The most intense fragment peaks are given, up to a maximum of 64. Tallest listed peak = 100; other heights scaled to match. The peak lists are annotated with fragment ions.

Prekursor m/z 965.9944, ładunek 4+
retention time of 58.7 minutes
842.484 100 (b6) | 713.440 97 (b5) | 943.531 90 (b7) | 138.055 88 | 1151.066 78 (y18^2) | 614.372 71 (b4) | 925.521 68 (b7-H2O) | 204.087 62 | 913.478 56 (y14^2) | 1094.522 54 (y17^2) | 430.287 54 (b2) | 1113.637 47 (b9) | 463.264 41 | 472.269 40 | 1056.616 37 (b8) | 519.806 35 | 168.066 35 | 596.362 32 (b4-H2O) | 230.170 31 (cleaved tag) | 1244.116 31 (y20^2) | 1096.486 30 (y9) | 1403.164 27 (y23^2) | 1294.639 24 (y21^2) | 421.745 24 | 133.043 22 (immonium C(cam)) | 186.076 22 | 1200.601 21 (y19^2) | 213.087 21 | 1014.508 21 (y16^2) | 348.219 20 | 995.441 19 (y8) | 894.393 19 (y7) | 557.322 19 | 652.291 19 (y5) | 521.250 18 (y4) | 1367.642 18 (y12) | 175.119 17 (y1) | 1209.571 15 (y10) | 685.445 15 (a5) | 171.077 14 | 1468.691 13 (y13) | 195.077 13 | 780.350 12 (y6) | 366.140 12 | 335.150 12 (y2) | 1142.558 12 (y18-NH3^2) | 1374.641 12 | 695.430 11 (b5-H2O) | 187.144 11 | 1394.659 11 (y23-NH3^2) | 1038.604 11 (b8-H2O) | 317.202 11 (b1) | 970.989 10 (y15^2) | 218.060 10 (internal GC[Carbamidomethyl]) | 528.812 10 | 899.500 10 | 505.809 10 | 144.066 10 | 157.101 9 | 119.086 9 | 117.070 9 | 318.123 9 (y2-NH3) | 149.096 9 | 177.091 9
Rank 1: [TMT6plex]-SLPSVETLGC[Carbamidomethyl]TSVIC[Carbamidomethyl]SDK[TMT6plex]TGTLTTNQMSVC[Carbamidomethyl]R - 0.99
Mods: a TMT 6/10/11-plex tag on the N-terminus, carbamidomethylation on C10, carbamidomethylation on C15, a TMT 6/10/11-plex tag on K18 and carbamidomethylation on C30
Calculated mass: 3859.9194 Da
Mass error: +7.5 ppm
Explained intensity: 69%
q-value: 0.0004
Residues the ladder does not order: P3-S4, G20-T21, S28-V29

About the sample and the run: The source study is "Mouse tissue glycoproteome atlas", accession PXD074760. Source species: Mus musculus. Protease for the digest: trypsin. Fragmentation by HCD; spectra measured on Orbitrap Exploris 240.